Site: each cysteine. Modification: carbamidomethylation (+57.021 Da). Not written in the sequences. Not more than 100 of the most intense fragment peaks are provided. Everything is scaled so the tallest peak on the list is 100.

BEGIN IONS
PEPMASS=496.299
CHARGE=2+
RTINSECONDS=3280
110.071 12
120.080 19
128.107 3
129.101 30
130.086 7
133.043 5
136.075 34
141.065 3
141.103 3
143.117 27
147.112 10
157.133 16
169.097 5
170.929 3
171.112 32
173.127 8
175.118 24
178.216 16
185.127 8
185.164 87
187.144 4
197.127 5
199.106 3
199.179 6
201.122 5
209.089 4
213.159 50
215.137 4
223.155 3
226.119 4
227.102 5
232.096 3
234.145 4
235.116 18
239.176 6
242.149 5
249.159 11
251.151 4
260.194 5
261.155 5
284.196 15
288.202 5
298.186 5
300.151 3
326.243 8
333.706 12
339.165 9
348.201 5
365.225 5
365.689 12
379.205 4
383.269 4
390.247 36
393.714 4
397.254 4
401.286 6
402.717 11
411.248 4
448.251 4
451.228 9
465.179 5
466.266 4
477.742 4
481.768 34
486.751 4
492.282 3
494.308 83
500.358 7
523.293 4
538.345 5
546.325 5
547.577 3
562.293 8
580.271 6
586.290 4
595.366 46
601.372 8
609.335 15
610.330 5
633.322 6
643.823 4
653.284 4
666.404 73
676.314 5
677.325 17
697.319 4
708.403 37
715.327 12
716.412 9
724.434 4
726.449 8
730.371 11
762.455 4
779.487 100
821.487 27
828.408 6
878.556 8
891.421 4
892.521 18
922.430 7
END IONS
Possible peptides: {"VALVNGKYK": "98%"}
Mods: none
Formula: C46H78N12O12
Calculated mass: 990.5862 Da
Share of listed intensity explained: 20%
Bond coverage: 5 of 8
Neutral mass: 990.583 Da
Order taken from the database: N5-Y8
Annotation: 708.403: y6, 136.075: immonium Y, 171.112: b2, 129.101: y1-H2O, 143.117: a2, 821.487: y7, 892.521: y8, 284.196: b3, 609.335: y5, 147.112: y1, 130.086: y1-NH3, 383.269: b4, 411.248: y7++
Apparently also in the isolation window: LVIAGHLLR (2+, m/z 496.32): 175.118: y1, 213.159: b2, 288.202: y2, 326.243: b3, 401.286: y3, 538.345: y4, 595.366: y5, 666.404: y6, 779.487: y7, 878.556: y8

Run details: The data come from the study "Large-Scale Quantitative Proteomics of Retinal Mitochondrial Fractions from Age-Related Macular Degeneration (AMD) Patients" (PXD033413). Taxon: Homo sapiens. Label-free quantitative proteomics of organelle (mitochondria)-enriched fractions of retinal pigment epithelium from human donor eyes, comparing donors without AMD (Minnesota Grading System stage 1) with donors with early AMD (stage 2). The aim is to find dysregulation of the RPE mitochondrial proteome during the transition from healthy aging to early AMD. Protein cleavage by trypsin. Which instrument? Orbitrap Fusion Lumos.